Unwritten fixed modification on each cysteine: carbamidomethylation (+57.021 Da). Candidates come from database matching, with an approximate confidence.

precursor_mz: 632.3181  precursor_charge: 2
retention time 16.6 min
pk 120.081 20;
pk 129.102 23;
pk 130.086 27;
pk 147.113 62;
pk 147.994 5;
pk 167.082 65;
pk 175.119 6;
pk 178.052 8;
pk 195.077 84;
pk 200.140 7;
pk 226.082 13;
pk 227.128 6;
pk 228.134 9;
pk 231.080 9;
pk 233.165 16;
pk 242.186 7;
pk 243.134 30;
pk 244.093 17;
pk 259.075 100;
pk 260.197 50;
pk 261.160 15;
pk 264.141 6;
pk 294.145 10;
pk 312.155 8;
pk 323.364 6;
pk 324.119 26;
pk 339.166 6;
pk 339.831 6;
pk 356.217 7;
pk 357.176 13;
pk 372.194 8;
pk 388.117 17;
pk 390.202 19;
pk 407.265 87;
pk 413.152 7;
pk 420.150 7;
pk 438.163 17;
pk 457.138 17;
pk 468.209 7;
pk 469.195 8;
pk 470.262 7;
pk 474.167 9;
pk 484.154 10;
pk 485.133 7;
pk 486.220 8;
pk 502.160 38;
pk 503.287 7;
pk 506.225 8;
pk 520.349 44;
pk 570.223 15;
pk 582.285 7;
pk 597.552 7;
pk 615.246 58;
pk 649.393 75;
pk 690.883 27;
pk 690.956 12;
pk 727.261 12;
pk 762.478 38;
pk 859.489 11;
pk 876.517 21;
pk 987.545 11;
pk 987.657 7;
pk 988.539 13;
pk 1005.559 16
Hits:
1. (pyro)-QM(ox)ENIELFLK, almost certain
Modified residues: cyclisation to pyroglutamate on the N-terminus and oxidation on M2
Chemical formula: C57H90N12O18S
Precursor error: -0.0 ppm
Share of listed intensity explained: 81%
Backbone bonds with an ion: 8 of 9
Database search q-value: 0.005
Precursor neutral mass: 1262.622 Da
Order not fixed by the main ion series: Q1-M2
Explained peaks: 259.075 b2; 407.265 y3; 195.077 b2-CH4SO; 649.393 y5; 147.113 y1; 615.246 b5; 260.197 y2; 520.349 y4; 502.160 b4; 762.478 y6; 243.134 IE internal; 130.086 y1-NH3; 324.119 b3-CH4SO; 129.102 y1-H2O; 876.517 y7; 120.081 immonium F; 390.202 ELF internal; 244.093 EN internal; 438.163 b4-CH4SO; 388.117 b3; 233.165 LF-CO internal; 1005.559 y8; 261.160 LF internal; 226.082 EN-H2O internal; 988.539 y8-NH3; 357.176 ENI internal; 727.261 b6-NH3; 859.489 y7-NH3; 987.545 y8-H2O; 484.154 b4-H2O; 474.167 a4; 228.134 NI internal; 231.080 a2; 372.194 ELF-H2O internal; 486.220 ENIE internal; 503.287 y8++; 470.262 NIEL internal; 356.217 IEL internal; 485.133 b4-NH3; 200.140 NI-CO internal; 242.186 y2-H2O; 339.166 ENI-H2O internal

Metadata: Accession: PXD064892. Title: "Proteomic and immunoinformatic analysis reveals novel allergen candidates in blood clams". Proteomic and immunoinformatic screening of two blood clam species (Anadara broughtonii and Tegillarca granosa) for novel allergen candidates. Clam proteins were separated on 2D gels, IgE-reactive spots detected with sera from shrimp-sensitized individuals were excised and identified by LC-MS/MS, and whole extracts were profiled in solution. The sample was digested using trypsin. MS instrument: Orbitrap Exploris 240.